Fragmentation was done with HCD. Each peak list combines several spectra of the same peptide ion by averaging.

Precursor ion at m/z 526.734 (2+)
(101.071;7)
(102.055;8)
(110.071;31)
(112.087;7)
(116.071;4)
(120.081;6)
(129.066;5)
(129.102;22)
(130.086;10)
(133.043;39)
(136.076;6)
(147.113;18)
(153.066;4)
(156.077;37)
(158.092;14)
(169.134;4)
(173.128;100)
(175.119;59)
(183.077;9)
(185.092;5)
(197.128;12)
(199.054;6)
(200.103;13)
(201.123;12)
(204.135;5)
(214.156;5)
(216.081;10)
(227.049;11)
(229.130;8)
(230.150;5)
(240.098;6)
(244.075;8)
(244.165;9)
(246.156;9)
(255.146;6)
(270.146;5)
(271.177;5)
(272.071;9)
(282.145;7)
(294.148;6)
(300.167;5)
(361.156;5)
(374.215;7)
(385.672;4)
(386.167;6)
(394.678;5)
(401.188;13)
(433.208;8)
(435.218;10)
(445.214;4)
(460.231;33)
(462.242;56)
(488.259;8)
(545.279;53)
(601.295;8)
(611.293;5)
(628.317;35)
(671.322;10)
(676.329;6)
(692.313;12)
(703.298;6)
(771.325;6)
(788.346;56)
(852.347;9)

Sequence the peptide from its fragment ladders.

Precursor m/z = 526.734, charge = 2+, neutral mass = 1051.453 Da.

In the y series, reading runs from the C-terminus and begins at water plus a proton (19.018):
y1 175.119: +156.101 = R
y2 246.156: +71.037 = A
y3 374.215: +128.059 = Q
y4 488.259: +114.044 = N
y5 545.279: +57.020 = G
y6 692.313: +147.034 = M(+15.99)
y 852.347: +160.034 = a gap that may be C + G (this step gives no order)
The last y ion falls 200.11 short of MH+, which corresponds to a gap that may be L/I + S, or T + V (this step gives no order)

b ladder from the N-terminus, baseline proton = 1.007:
b2 201.123: +200.116 = a gap that may be L/I + S, or T + V (this step gives no order)
b 361.156: +160.033 = a gap that may be C + G (this step gives no order)

Together the steps give [200.116 Da][160.033 Da]M(ox)GNQAR, with each open stretch written as its mass.

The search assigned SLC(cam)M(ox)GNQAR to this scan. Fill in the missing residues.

Gap 200.116 -> SL (200.116)
Gap 160.033 -> C(cam) (160.031)
Total: 1051.454 Da calculated, 1051.453 Da from the precursor.

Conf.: 99%
Annotation: 175.119 (y1), 246.156 (y2), 374.215 (y3), 488.259 (y4), 545.279 (y5), 692.313 (y6), 852.347 (y7), 201.123 (b2), 361.156 (b3), 158.092 (y1-NH3), 229.130 (y2-NH3), 628.317 (y6-CH4SO), 788.346 (y7-CH4SO), 173.128 (a2), 101.071 (Q immonium), 112.087 (R-NH3 immonium), 133.043 (C(cam) immonium)